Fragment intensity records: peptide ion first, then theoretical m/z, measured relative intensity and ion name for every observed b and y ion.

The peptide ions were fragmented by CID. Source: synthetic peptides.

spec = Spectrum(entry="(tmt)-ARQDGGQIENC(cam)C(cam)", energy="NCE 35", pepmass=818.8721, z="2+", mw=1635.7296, ions=[(339.079,90,"y2"),(453.122,60,"y3"),(457.308,110,"b2"),(471.751,60,"b7^2"),(528.293,50,"b8^2"),(582.165,30,"y4"),(585.367,80,"b3"),(592.815,390,"b9^2"),(649.836,180,"b10^2"),(695.249,40,"y5"),(700.394,999,"b4"),(729.852,120,"b11^2"),(757.415,90,"b5"),(937.350,180,"y8"),(942.495,80,"b7"),(1055.579,70,"b8"),(1184.622,120,"b9"),(1298.665,50,"b10")])

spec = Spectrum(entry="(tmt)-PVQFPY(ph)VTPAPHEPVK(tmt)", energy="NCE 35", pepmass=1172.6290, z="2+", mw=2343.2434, ions=[(376.276,200,"y1"),(426.291,170,"b2"),(475.344,30,"y2"),(552.324,20,"y8^2"),(554.350,569,"b3"),(572.397,729,"y3"),(602.848,40,"y9^2"),(652.382,30,"y10^2"),(701.440,999,"y4"),(773.897,40,"y11^2"),(798.471,30,"b5"),(822.413,60,"b12^2"),(838.498,40,"y5"),(886.934,90,"b13^2"),(895.958,70,"y13^2"),(935.551,839,"y6"),(959.987,30,"y14^2"),(984.995,90,"b15^2"),(1006.588,50,"y7"),(1009.521,60,"y15^2"),(1041.501,80,"b6"),(1103.641,460,"y8"),(1140.569,769,"b7"),(1204.689,180,"y9"),(1241.617,60,"b8"),(1303.757,60,"y10"),(1338.670,10,"b9"),(1409.707,440,"b10"),(1546.787,350,"y11"),(1643.840,569,"y12"),(1772.861,340,"b13"),(1790.908,140,"y13"),(1968.982,100,"b15")])

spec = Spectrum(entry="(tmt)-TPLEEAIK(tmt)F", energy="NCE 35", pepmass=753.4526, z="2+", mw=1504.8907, ions=[(331.218,430,"b1"),(523.344,310,"y2"),(539.821,30,"y7^2"),(541.355,60,"b3"),(588.347,80,"y8^2"),(636.428,150,"y3"),(670.397,579,"b4"),(707.465,240,"y4"),(799.440,170,"b5"),(836.508,210,"y5"),(870.477,140,"b6"),(965.551,140,"y6"),(983.561,140,"b7"),(1078.635,40,"y7"),(1175.687,999,"y8")])

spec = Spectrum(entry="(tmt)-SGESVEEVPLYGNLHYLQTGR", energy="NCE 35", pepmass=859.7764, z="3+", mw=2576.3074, ions=[(317.202,29,"b1"),(333.188,29,"y3"),(374.224,43,"b2"),(437.730,43,"y7^2"),(461.247,57,"y4"),(494.272,14,"y8^2"),(503.266,57,"b3"),(551.294,86,"y9^2"),(574.331,200,"y5"),(579.804,271,"y10^2"),(590.298,100,"b4"),(661.336,285,"y11^2"),(689.367,300,"b5"),(717.878,100,"y12^2"),(737.394,271,"y6"),(766.404,999,"y13^2"),(815.939,285,"y14^2"),(818.409,328,"b6"),(874.453,328,"y7"),(880.460,71,"y15^2"),(920.968,200,"b15^2"),(944.981,114,"y16^2"),(947.452,514,"b7"),(987.537,71,"y8"),(994.515,43,"y17^2"),(1002.499,185,"b16^2"),(1038.031,128,"y18^2"),(1046.520,856,"b8"),(1059.041,71,"b17^2"),(1101.580,200,"y9"),(1102.553,100,"y19^2"),(1123.071,57,"b18^2"),(1131.063,71,"y20^2"),(1143.573,29,"b9"),(1158.601,271,"y10"),(1173.594,157,"b19^2"),(1202.105,100,"b20^2"),(1256.657,71,"b10"),(1321.665,128,"y11"),(1419.720,57,"b11"),(1434.749,43,"y12"),(1476.742,29,"b12"),(1531.802,257,"y13"),(1630.870,14,"y14"),(1703.869,29,"b14")])

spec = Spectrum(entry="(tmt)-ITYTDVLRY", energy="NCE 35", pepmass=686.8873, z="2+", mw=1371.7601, ions=[(338.182,11,"y2"),(343.254,100,"b1"),(444.302,55,"b2"),(451.266,22,"y3"),(550.335,833,"y4"),(596.350,289,"b8^2"),(607.365,55,"b3"),(665.362,166,"y5"),(708.413,33,"b4"),(766.409,44,"y6"),(823.440,999,"b5"),(922.508,178,"b6"),(929.473,78,"y7"),(1030.520,289,"y8"),(1035.592,100,"b7")])

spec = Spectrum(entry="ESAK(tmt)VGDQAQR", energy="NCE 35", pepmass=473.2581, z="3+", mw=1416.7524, ions=[(175.119,130,"y1"),(217.082,10,"b2"),(251.640,20,"y4^2"),(288.119,20,"b3"),(303.178,90,"y2"),(309.154,30,"y5^2"),(323.192,70,"b4^2"),(337.664,80,"y6^2"),(372.726,270,"b5^2"),(374.215,190,"y3"),(387.199,200,"y7^2"),(401.237,180,"b6^2"),(458.750,200,"b7^2"),(502.273,230,"y4"),(522.780,30,"b8^2"),(558.298,40,"b9^2"),(565.828,180,"y8^2"),(601.346,140,"y9^2"),(617.300,230,"y5"),(622.328,50,"b10^2"),(644.862,20,"y10^2"),(645.377,110,"b4"),(674.322,999,"y6"),(744.445,10,"b5"),(773.390,130,"y7")])

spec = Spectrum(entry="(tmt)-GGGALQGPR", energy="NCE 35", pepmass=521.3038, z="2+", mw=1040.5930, ions=[(175.119,123,"y1"),(229.130,22,"y4^2"),(272.172,79,"y2"),(287.192,90,"b1"),(321.190,22,"y6^2"),(329.193,123,"y3"),(344.213,67,"b2"),(349.701,22,"y7^2"),(378.212,11,"y8^2"),(401.235,112,"b3"),(457.252,123,"y4"),(472.272,528,"b4"),(570.336,101,"y5"),(585.356,640,"b5"),(641.373,67,"y6"),(698.394,101,"y7"),(713.414,999,"b6"),(755.416,168,"y8"),(770.436,539,"b7"),(867.489,157,"b8")])